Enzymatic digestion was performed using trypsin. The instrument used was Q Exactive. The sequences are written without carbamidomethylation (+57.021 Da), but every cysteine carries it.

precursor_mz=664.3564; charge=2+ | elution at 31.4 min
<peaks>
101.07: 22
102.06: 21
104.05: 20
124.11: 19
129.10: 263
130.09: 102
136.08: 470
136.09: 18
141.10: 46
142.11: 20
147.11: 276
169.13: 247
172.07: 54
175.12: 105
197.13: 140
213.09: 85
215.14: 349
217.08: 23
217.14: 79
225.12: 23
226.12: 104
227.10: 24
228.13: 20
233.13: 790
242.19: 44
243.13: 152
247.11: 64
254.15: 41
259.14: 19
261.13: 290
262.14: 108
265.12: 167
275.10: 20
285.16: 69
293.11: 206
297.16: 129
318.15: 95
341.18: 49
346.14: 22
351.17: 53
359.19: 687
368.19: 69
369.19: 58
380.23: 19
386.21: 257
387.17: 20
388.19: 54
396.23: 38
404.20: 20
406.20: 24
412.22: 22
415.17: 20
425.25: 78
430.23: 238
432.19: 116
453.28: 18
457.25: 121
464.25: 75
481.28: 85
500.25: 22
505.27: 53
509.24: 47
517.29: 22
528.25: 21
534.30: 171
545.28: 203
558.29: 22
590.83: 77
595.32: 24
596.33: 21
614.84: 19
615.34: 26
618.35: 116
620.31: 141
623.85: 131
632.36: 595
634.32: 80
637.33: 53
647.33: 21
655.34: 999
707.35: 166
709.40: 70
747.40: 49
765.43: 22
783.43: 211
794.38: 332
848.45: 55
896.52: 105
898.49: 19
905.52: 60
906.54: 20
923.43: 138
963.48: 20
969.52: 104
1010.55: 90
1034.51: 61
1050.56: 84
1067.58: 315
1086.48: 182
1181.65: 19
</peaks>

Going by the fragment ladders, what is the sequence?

The uncharged mass of the precursor at m/z 664.3564 (2+) is 1326.698 Da.

y series, read from the C-terminus, beginning at water plus a proton (19.018):
y1 147.11: +128.09 = K
y2 262.14: +115.03 = D
y3 359.19: +97.05 = P
y4 430.23: +71.04 = A
y5 558.29: +128.06 = Q
y6 655.34: +97.05 = P
y7 783.43: +128.09 = K
y8 896.52: +113.09 = L/I
y9 1010.55: +114.03 = N
y10 1067.58: +57.03 = G
Subtracting the last y ion from MH+: 260.13 = a gap, perhaps L/I + M(+15.99), or P + Y

We read the b series from the N-terminus, starting from a proton (1.007):
b2 261.13: +260.12 = a gap, perhaps L/I + M(+15.99), or P + Y
b3 318.15: +57.02 = G
b4 432.19: +114.04 = N
b5 545.28: +113.09 = L/I
b? 898.49: +353.21 = a gap (residues unknown)
b? 969.52: +71.03 = A
Difference between MH+ less water and the last b ion: 340.17 = a gap (residues unknown)

That gives [260.12 Da]GNLKPQAPDK; these steps do not settle the rest. Read L as L or I.

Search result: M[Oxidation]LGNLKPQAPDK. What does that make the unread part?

Gap 260.12 -> M[Oxidation]L (260.119)
The peptide's calculated mass is 1326.697 Da.

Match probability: 0.99
Peak identities: 655.34 -> y6 | 233.13 -> a2 | 359.19 -> y3 | 632.36 -> precursor-64^2 | 1067.58 -> y10 | 261.13 -> b2 | 147.11 -> y1 | 129.10 -> y1-18 | 430.23 -> y4 | 783.43 -> y7 | 545.28 -> b5 | 534.30 -> y10^2 | 197.13 -> b2-64 | 297.16 -> int PQA | 432.19 -> b4 | 262.14 -> y2 | 896.52 -> y8 | 969.52 -> b9 | 226.12 -> int PQ | 130.09 -> y1-17 | 318.15 -> b3 | 1010.55 -> y9 | 481.28 -> b5-64 | 213.09 -> int PD | 1050.56 -> y10-17 | 425.25 -> int KPQA | 590.83 -> y11^2 | 285.16 -> int LGN | 368.19 -> b4-64 | 905.52 -> b9-64 | 172.07 -> int GN | 637.33 -> y6-18 | 341.18 -> y3-18 | 509.24 -> int PQAPD | 242.19 -> int LK | 254.15 -> b3-64 | 412.22 -> y4-18 | 558.29 -> y5 | 101.07 -> imm(Q) | 765.43 -> y7-18 | 528.25 -> b5-17 | 404.20 -> a4 | 228.13 -> int NL | 415.17 -> b4-17 | 104.05 -> imm(M) | 898.49 -> b8 | 453.28 -> int NLKP
Looks chimeric with: EYADTLETAGTR [z=2] - 175.12 -> y1 | 293.11 -> b2 | 505.27 -> y5 | 634.32 -> y6 | 747.40 -> y7 | 848.45 -> y8 | 963.48 -> y9 | 1034.51 -> y10